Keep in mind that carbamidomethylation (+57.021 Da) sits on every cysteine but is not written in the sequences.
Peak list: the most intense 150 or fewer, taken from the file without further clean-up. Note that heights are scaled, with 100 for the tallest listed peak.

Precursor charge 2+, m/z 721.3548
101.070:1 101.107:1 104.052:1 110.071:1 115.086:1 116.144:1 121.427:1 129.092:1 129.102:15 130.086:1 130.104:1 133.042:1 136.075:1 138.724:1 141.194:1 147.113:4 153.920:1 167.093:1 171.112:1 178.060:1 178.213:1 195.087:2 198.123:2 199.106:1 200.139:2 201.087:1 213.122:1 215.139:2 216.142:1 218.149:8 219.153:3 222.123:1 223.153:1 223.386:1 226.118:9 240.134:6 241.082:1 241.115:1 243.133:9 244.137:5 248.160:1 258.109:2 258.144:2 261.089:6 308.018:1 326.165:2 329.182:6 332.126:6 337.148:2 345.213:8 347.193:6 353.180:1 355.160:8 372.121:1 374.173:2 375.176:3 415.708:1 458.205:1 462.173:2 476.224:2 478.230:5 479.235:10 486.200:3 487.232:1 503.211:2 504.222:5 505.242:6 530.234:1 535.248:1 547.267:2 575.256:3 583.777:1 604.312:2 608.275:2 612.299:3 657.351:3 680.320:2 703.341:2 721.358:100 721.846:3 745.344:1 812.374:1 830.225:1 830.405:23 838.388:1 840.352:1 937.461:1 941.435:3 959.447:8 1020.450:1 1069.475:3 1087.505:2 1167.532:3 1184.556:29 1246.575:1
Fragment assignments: y1 = 147.113, y2 = 248.160, y3 = 345.213, y4 = 505.242, y5 = 604.312, y7 = 830.405, y7++ = 415.708, y8 = 959.447, y9 = 1087.505, y10 = 1184.556, b2 = 258.144, b5 = 612.299, b7 = 838.388, b8 = 937.461, y1-H2O = 129.102, y1-NH3 = 130.086, y4-H2O = 487.232, y8-H2O = 941.435, y9-H2O++ = 535.248, y10-NH3 = 1167.532, y10-H2O++ = 583.777, b2-H2O = 240.134, b2-NH3 = 241.115, a1 = 101.107, int. EPQ-H2O = 337.148, int. EPQ = 355.160, int. VCPT = 458.205, int. PEVC = 486.200, int. PQEPEV = 680.320, imm(Q) = 101.070, imm(C(cam)) = 133.042, y1-H2O isotope = 130.104
Proposed peptide: KEPQEPEVCPTK
Confidence: 99%
PTMs: only the fixed ones
Calculated mass: 1440.6919 Da
Error: +2.2 ppm
Matched intensity: 36%
Bond coverage: 9 of 11
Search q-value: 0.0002
Neutral mass: 1440.695 Da
Order not shown by the fragments: K1-E2, P6-E7

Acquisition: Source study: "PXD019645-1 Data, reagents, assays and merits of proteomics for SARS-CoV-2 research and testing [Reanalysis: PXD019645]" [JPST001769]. Protease for the digest: trypsin. What were the spectra measured on? Orbitrap Fusion Lumos.